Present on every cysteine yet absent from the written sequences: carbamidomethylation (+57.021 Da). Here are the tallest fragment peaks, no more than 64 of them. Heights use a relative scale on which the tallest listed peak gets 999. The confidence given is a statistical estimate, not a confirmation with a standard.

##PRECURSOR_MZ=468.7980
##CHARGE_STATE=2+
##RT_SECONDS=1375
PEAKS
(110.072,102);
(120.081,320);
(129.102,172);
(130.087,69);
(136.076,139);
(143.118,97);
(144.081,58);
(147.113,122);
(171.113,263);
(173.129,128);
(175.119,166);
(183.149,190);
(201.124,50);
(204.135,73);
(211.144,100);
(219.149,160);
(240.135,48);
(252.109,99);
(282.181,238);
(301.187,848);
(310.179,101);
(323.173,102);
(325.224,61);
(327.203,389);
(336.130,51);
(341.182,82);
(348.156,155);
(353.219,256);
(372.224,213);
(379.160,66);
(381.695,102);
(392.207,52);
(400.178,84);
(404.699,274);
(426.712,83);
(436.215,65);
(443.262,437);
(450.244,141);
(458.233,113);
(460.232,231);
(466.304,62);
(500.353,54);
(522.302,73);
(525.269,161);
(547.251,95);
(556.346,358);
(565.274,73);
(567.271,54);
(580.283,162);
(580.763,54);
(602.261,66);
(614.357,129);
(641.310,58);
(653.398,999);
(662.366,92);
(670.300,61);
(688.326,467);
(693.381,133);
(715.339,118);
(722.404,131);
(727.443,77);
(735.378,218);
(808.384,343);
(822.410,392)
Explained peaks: 653.398 = y7, 301.187 = y3, 443.262 = y5, 327.203 = y7++, 556.346 = y6, 171.113 = b2, 353.219 = internal PIAA, 282.181 = internal ALP, 372.224 = y4, 129.102 = y1-H2O, 147.113 = y1, 143.118 = a2, 204.135 = y2, 130.087 = y1-NH3, 240.135 = internal AAP
Hits: {"VALPIAAPGK": 0.99}
Molecular formula: C44H77N11O11
Precursor error: +1.1 ppm
Share of listed intensity explained: 42%
Bonds covered: 8 of 9
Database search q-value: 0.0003
Protein match: Uncharacterized protein (PPAR00522_LOCUS3661, A0A7S0Y986)
Position in protein: 79-88
Measured neutral mass: 935.581 Da

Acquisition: Sample species: Polytomella sp. SAG 198.80. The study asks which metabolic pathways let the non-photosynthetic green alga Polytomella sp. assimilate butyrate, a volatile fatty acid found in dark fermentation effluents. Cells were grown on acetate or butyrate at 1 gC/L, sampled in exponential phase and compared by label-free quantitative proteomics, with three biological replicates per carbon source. The proteins underwent trypsin digestion. Note that the instrument was Q Exactive HF.